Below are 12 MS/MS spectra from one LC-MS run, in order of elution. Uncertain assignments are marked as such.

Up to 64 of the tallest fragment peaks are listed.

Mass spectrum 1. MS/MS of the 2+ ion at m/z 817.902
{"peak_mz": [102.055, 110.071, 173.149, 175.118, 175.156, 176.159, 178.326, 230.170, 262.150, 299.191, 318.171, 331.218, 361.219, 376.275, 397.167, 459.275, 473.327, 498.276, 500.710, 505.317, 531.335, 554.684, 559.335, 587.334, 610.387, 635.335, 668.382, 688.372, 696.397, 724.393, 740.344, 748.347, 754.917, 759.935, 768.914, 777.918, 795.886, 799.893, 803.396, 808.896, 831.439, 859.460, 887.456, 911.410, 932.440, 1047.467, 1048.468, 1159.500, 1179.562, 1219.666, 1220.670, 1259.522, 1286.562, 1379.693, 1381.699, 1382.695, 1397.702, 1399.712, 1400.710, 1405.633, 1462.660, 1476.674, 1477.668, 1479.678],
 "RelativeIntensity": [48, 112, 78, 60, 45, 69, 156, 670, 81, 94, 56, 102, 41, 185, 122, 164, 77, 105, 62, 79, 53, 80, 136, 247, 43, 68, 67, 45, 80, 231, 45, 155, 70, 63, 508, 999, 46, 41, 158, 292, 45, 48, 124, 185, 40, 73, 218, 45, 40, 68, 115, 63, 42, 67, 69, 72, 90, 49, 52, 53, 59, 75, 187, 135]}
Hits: {"(tmt)-TQQHYY(ph)EK(tmt)": "99%"}
Peak assignments:
376.275	y1
505.317	y2
748.347	y3
911.410	y4
1048.468	y5
331.218	b1
459.275	b2
587.334	b3
724.393	b4
887.456	b5
1259.522	b7
1159.500	y6-NH3
559.335	a3
696.397	a4
859.460	a5
768.914	precursor-H3PO4^2
808.896	precursor-H2O^2
102.055	imm. E
110.071	imm. H
230.170	cleaved tag

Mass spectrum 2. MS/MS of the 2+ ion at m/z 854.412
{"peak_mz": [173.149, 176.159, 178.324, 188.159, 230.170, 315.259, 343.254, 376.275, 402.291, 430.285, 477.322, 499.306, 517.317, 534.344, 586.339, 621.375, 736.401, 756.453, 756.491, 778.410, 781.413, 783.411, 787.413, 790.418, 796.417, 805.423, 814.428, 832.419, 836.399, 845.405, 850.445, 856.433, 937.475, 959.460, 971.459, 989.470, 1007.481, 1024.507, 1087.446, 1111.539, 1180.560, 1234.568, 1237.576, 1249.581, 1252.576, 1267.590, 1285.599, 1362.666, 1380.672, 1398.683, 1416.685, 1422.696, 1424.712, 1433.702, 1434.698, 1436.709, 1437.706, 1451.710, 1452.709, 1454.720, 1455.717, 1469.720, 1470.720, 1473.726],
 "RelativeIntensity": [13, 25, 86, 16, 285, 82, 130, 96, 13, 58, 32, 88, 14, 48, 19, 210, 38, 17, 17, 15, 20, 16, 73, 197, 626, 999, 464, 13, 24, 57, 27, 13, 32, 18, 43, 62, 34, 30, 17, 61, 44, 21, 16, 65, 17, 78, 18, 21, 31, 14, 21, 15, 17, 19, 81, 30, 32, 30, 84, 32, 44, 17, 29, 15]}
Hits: {"(tmt)-LSS(ph)SSSNDSGTK(tmt)": "90%", "(tmt)-LSSS(ph)SSNDSGTK(tmt)": "10%"}
Peak assignments, taking the likeliest candidate:
376.275	y1
477.322	y2
534.344	y3
621.375	y4
736.401	y5
850.445	y6
937.475	y7
1024.507	y8
1111.539	y9
343.254	b1
430.285	b2
1087.446	b8
517.317	y3-NH3
1007.481	y8-NH3
1180.560	y10-H3PO4
1267.590	y11-H3PO4
499.306	b3-H3PO4
586.339	b4-H3PO4
989.470	b8-H3PO4
1234.568	b11-H3PO4
315.259	a1
402.291	a2
805.423	precursor-H3PO4^2
845.405	precursor-H2O^2
230.170	cleaved tag

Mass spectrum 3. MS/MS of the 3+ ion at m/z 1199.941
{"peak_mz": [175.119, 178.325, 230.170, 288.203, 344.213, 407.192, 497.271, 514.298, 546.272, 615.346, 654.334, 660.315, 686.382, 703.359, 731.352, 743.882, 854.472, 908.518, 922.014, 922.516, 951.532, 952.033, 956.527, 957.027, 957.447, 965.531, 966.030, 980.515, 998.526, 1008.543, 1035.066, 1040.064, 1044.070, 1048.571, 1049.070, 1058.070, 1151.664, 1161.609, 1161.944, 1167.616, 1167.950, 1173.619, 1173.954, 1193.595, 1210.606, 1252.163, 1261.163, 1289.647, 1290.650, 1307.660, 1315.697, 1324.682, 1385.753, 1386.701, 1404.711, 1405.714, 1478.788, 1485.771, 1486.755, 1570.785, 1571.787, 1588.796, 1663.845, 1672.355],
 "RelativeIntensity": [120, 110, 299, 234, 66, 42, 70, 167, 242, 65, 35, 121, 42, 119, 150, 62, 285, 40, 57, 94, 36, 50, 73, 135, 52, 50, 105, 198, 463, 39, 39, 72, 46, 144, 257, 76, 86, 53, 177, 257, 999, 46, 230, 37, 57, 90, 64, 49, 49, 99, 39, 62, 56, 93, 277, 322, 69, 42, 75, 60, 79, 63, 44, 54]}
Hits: {"(tmt)-NSDNAPEK(tmt)GNK(tmt)S(ph)PSPPPDGSPAATPEIR": "65%", "(tmt)-NSDNAPEK(tmt)GNK(tmt)SPS(ph)PPPDGSPAATPEIR": "35%"}
Peak assignments, taking the likeliest candidate:
175.119	y1
288.203	y2
514.298	y4
615.346	y5
686.382	y6
854.472	y8
998.526	y10
1210.606	y12
1307.660	y13
654.334	y13^2
1404.711	y14
1588.796	y16
344.213	b1
546.272	b3
660.315	b4
731.352	b5
957.447	b7
1485.771	b10
922.014	b11^2
497.271	y4-NH3
980.515	y10-H2O
1289.647	y13-H2O
1386.701	y14-H2O
1570.785	y16-H2O
956.527	b12-H3PO4^2
1048.571	b14-H3PO4^2
703.359	a5
407.192	int(PPPD)
230.170	cleaved tag
922.516	b11^2 13C
957.027	b12-H3PO4^2 13C
1049.070	b14-H3PO4^2 13C
1290.650	y13-H2O 13C
1405.714	y14 13C
1571.787	y16-H2O 13C

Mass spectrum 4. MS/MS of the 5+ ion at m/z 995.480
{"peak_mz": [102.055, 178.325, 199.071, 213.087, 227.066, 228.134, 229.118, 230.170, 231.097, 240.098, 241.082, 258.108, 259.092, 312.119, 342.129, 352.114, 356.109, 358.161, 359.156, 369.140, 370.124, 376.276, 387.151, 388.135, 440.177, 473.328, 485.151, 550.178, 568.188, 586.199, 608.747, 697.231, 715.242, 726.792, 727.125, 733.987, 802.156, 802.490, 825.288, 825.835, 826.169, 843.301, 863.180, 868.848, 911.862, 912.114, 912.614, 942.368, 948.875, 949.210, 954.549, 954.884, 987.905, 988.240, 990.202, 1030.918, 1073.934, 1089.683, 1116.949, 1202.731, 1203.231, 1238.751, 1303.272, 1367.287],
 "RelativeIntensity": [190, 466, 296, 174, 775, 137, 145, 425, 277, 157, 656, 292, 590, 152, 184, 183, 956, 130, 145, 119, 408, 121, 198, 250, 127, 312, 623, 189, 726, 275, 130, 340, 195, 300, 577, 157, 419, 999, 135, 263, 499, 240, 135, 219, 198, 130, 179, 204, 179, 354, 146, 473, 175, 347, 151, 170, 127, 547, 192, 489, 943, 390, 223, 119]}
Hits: {"(ac)-S(ph)DEETEQVEEEAQEEEVQEEAPEPEEK(tmt)PRPK(tmt)LTAPK(tmt)": "90%"}
Peak assignments:
376.276	y1
473.328	y2
912.114	y10^2
1089.683	y13^2
726.792	y13^3
1202.731	y15^2
802.156	y15^3
825.835	y16^3
868.848	y17^3
1367.287	y18^2
911.862	y18^3
954.549	y19^3
227.066	b2-H3PO4
356.109	b3-H3PO4
485.151	b4-H3PO4
586.199	b5-H3PO4
715.242	b6-H3PO4
843.301	b7-H3PO4
942.368	b8-H3PO4
358.161	int(VEE)
359.156	int(TEQ)
369.140	int(QEE-H2O)
370.124	int(EEE-H2O)
387.151	int(QEE)
388.135	int(EEE)
102.055	imm. E
230.170	cleaved tag
727.125	y13^3 13C
802.490	y15^3 13C
826.169	y16^3 13C
912.614	y10^2 13C
954.884	y19^3 13C
1203.231	y15^2 13C

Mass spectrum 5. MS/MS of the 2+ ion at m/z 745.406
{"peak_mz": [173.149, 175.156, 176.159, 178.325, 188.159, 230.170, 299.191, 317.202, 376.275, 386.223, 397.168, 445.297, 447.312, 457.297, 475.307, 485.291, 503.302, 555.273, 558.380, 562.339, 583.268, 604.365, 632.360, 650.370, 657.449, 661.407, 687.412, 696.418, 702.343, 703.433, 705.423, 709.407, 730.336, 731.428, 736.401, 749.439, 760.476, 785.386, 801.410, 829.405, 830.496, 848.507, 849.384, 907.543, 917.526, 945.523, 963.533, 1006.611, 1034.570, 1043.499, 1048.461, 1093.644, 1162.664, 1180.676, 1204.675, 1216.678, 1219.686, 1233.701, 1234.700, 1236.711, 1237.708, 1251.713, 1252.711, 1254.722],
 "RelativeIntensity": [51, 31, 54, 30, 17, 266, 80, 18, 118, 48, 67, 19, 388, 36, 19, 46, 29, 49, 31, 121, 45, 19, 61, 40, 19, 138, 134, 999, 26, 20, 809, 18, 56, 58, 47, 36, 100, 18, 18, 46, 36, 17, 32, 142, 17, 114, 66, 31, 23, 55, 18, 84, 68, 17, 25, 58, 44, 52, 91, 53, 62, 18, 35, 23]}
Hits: {"(tmt)-S(ph)SVFVVDAK(tmt)": "95%"}
Peak assignments:
376.275	y1
447.312	y2
562.339	y3
661.407	y4
760.476	y5
907.543	y6
1006.611	y7
1093.644	y8
397.168	b1
583.268	b3
730.336	b4
829.405	b5
1043.499	b7
386.223	b2-H3PO4
485.291	b3-H3PO4
632.360	b4-H3PO4
731.428	b5-H3PO4
830.496	b6-H3PO4
945.523	b7-H3PO4
555.273	a3
702.343	a4
801.410	a5
696.418	precursor-H3PO4^2
736.401	precursor-H2O^2
230.170	cleaved tag

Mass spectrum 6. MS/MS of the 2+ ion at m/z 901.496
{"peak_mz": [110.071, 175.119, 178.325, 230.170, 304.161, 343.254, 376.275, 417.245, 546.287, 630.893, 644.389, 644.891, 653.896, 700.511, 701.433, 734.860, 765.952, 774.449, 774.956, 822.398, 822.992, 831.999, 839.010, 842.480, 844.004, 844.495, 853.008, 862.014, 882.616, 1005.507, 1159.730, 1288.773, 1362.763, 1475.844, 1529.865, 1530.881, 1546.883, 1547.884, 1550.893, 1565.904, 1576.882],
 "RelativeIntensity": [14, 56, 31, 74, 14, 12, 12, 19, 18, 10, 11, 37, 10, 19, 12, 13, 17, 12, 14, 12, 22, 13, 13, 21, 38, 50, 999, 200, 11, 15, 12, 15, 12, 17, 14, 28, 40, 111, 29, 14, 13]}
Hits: {"(tmt)-LK(tmt)LS(ph)FEEIER": "90%"}
Peak assignments:
175.119	y1
304.161	y2
417.245	y3
546.287	y4
822.398	y6
343.254	b1
700.511	b2
882.616	b4-H3PO4
644.389	b7-H3PO4^2
230.170	cleaved tag

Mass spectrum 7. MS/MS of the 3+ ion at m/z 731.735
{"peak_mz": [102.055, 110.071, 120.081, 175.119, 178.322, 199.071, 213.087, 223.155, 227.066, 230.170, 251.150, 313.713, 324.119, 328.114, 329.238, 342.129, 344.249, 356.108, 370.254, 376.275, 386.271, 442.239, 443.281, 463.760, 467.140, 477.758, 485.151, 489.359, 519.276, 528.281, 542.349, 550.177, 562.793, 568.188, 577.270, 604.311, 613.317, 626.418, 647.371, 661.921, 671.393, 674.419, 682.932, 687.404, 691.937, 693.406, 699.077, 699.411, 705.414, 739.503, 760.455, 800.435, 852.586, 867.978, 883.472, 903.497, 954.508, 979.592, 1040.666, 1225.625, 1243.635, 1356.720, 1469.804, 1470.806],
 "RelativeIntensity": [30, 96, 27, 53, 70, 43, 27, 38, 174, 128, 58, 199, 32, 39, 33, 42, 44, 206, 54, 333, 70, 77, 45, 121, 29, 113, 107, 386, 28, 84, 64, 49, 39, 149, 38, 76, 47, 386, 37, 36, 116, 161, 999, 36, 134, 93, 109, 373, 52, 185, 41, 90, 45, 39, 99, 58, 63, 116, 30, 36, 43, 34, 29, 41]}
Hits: {"(tmt)-VNVEET(ph)ATSTILHIK(tmt)": "98%"}
Peak assignments:
376.275	y1
489.359	y2
626.418	y3
313.713	y3^2
739.503	y4
370.254	y4^2
852.586	y5
1040.666	y7
329.238	b1
443.281	b2
542.349	b3
671.393	b4
800.435	b5
883.472	b6-H3PO4
954.508	b7-H3PO4
1243.635	b10-H3PO4
1356.720	b11-H3PO4
1469.804	b12-H3PO4
699.077	precursor-H3PO4^3
102.055	imm. E
110.071	imm. H
230.170	cleaved tag
1470.806	b12-H3PO4 13C

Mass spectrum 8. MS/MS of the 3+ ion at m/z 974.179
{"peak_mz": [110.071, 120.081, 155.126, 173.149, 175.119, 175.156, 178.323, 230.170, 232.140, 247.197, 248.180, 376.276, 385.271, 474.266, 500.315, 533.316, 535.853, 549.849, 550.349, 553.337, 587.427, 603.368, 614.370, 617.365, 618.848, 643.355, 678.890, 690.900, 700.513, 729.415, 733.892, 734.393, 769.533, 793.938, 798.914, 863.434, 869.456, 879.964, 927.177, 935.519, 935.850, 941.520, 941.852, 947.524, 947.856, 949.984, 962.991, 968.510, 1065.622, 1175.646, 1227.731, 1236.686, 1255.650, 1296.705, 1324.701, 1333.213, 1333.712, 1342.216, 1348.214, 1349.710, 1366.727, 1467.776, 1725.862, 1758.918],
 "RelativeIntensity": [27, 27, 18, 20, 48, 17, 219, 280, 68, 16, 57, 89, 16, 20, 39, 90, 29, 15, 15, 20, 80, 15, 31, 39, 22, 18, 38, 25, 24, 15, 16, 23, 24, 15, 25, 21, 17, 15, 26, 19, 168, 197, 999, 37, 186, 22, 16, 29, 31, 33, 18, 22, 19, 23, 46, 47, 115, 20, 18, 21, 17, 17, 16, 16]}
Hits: {"(tmt)-K(tmt)LS(ph)ETVEETEGNSFK(tmt)LEGR": "98%"}
Peak assignments:
175.119	y1
232.140	y2
474.266	y4
1065.622	y7
533.316	y7^2
1236.686	y9
618.848	y9^2
733.892	y11^2
962.991	y15^2
587.427	b1
700.513	b2
769.533	b3-H3PO4
385.271	b3-H3PO4^2
500.315	b5-H3PO4^2
549.849	b6-H3PO4^2
1227.731	b7-H3PO4
614.370	b7-H3PO4^2
678.890	b8-H3PO4^2
729.415	b9-H3PO4^2
793.938	b10-H3PO4^2
941.520	precursor-H3PO4^3
968.510	precursor-NH3^3
120.081	imm. F
230.170	cleaved tag
550.349	b6-H3PO4^2 13C
734.393	y11^2 13C

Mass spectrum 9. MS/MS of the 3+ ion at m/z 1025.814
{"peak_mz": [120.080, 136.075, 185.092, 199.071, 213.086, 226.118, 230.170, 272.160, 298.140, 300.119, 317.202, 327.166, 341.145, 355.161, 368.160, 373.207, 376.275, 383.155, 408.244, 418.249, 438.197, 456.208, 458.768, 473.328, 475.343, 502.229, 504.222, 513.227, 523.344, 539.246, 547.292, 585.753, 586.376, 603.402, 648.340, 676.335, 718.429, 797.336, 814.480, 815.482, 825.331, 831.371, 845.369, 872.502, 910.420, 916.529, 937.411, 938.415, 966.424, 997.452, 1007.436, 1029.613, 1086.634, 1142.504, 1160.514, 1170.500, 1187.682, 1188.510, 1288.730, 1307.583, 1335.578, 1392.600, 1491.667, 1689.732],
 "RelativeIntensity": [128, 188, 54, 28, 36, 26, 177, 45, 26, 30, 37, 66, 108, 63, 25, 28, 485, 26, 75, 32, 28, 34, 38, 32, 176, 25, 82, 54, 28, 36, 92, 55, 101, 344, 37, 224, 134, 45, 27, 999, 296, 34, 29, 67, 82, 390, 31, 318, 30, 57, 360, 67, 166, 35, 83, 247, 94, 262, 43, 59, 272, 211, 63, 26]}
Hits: {"(tmt)-STEEC(mmts)LSYFGVS(ph)ETTGLTPDQVK(tmt)": "99%"}
Peak assignments:
376.275	y1
475.343	y2
603.402	y3
718.429	y4
815.482	y5
408.244	y5^2
916.529	y6
458.768	y6^2
1029.613	y7
1086.634	y8
1187.682	y9
1288.730	y10
317.202	b1
418.249	b2
547.292	b3
676.335	b4
825.331	b5
938.415	b6
1188.510	b8
1335.578	b9
1392.600	b10
1491.667	b11
586.376	y3-NH3
1007.436	b7-H2O
1170.500	b8-H2O
1689.732	b13-H3PO4
648.340	a4
797.336	a5
910.420	a6
1160.514	a8
1307.583	a9
185.092	int(PD-CO)
213.086	int(PD)
272.160	int(TGL)
341.145	int(PDQ)
368.160	int(YFG)
373.207	int(TTGL)
120.080	imm. F
136.075	imm. Y
230.170	cleaved tag

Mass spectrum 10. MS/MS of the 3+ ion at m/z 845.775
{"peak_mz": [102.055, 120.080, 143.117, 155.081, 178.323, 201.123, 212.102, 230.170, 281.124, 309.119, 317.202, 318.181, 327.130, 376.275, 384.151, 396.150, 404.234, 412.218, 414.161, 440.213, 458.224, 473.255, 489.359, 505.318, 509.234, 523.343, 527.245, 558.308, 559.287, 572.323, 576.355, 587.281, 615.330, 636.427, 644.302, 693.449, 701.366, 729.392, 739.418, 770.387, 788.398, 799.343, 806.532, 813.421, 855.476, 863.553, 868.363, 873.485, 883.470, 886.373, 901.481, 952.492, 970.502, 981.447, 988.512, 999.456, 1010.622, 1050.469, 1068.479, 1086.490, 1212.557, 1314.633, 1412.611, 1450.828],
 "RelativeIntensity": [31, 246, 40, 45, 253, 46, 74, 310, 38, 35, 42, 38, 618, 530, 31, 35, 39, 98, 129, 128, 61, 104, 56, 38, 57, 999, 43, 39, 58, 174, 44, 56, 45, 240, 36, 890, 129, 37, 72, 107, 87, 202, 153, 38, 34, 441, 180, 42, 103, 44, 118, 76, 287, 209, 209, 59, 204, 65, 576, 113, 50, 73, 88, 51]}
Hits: {"(tmt)-SSS(ph)VESLSPGGDLFGLGIFK(tmt)": "95%"}
Peak assignments:
376.275	y1
523.343	y2
636.427	y3
693.449	y4
806.532	y5
863.553	y6
1010.622	y7
317.202	b1
404.234	b2
799.343	b5
886.373	b6
999.456	b7
1086.490	b8
1412.611	b12
473.255	b3-H3PO4
572.323	b4-H3PO4
701.366	b5-H3PO4
788.398	b6-H3PO4
868.363	b6-H2O
901.481	b7-H3PO4
981.447	b7-H2O
988.512	b8-H3PO4
1068.479	b8-H2O
1314.633	b12-H3PO4
155.081	int(PG)
201.123	int(SL)
212.102	int(PGG)
318.181	int(LFG)
327.130	int(PGGD)
440.213	int(PGGDL)
587.281	int(PGGDLF)
102.055	imm. E
120.080	imm. F
230.170	cleaved tag

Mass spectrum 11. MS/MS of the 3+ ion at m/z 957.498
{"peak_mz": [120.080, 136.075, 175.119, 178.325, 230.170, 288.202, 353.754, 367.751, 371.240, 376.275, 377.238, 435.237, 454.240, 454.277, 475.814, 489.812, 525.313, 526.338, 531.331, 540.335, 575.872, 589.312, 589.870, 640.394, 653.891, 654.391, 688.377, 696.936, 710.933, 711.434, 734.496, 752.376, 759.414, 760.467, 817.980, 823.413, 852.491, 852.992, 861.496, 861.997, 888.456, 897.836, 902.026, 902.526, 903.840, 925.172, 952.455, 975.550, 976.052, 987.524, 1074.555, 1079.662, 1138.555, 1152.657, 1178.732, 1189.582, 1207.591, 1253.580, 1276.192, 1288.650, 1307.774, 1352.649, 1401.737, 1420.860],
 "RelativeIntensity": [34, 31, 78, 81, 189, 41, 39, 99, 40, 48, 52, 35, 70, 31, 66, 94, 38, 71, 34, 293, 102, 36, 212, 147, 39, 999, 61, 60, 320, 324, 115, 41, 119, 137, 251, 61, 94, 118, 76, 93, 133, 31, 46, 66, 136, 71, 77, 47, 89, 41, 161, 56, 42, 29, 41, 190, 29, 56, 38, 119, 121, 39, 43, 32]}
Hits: {"(tmt)-FK(tmt)PFTVEIVDSVEAYAT(ph)M(ox)LR": "99%"}
Peak assignments:
175.119	y1
288.202	y2
435.237	y3
377.238	b1
734.496	b2
367.751	b2^2
489.812	b4^2
1079.662	b5
540.335	b5^2
1178.732	b6
589.870	b6^2
1307.774	b7
654.391	b7^2
1420.860	b8
710.933	b8^2
760.467	b9^2
817.980	b10^2
861.496	b11^2
975.550	b13^2
371.240	y3-CH4SO
589.312	y5-H3PO4
752.376	y6-H3PO4
823.413	y7-H3PO4
952.455	y8-H3PO4
1138.555	y10-H3PO4
1253.580	y11-H3PO4
1352.649	y12-H3PO4
531.331	b5-H2O^2
852.491	b11-H2O^2
902.026	b12-H2O^2
120.080	imm. F
136.075	imm. Y
230.170	cleaved tag
711.434	b8^2 13C
852.992	b11-H2O^2 13C
861.997	b11^2 13C
902.526	b12-H2O^2 13C
976.052	b13^2 13C

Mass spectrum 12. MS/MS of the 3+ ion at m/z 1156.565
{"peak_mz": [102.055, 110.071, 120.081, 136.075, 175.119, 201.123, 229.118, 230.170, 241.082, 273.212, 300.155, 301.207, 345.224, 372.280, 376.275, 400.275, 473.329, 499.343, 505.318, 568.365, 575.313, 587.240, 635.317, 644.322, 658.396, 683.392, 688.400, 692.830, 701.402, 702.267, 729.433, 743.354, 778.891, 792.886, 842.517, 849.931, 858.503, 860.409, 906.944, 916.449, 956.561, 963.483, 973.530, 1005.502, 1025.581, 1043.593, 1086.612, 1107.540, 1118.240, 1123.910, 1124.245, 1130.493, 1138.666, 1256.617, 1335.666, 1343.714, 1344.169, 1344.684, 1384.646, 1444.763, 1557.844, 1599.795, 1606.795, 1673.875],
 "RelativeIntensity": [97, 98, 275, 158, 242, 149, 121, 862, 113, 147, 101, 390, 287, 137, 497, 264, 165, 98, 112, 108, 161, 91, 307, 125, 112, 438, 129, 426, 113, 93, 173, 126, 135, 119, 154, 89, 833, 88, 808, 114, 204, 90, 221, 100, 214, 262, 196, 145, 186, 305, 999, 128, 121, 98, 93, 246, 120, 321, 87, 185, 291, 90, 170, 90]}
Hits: {"(tmt)-AVVS(ph)DERGEDDTVLDLTGEALDAVLTELGR": "98%"}
Peak assignments:
175.119	y1
345.224	y3
575.313	y5
688.400	y6
858.503	y8
973.530	y9
1086.612	y10
1343.714	y13
1444.763	y14
1557.844	y15
1344.169	y25^2
301.207	b1
400.275	b2
499.343	b3
1335.666	y25-NH3^2
568.365	b4-H3PO4
683.392	b5-H3PO4
635.317	b10-H3PO4^2
1384.646	b11-H3PO4
692.830	b11-H3PO4^2
743.354	b12-H3PO4^2
792.886	b13-H3PO4^2
906.944	b15-H3PO4^2
963.483	b16-H3PO4^2
1256.617	b22-H3PO4^2
273.212	a1
372.280	a2
1123.910	precursor-H3PO4^3
201.123	int(TV)
229.118	int(LD)
300.155	int(ALD)
102.055	imm. E
230.170	cleaved tag
1124.245	precursor-H3PO4^3 13C

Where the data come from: Sample species: Mus musculus. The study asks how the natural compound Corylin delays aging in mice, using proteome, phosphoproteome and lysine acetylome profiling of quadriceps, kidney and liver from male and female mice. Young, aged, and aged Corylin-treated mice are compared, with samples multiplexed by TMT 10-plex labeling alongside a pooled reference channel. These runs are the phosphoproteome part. Tissue proteins extracted, trypsin digested, TMT 10-plex labeled and pooled; acetyl-lysine immunoaffinity enrichment, then TiO2 phosphopeptide enrichment of flow-through; 2D nanoLC-MS/MS on Dionex UltiMate 3000 with Orbitrap Fusion Lumos, MS2 quantification. Sample conditions: strain: C57BL/6J; material: quadriceps muscle; extract: TiO2 phosphopeptide enrichment (acetyl-lysine flow-through); sex: female; mixed groups: young, aged, aged + Corylin, pooled reference. Enzyme used for proteolysis: trypsin. Acquisition instrument: Orbitrap Fusion Lumos.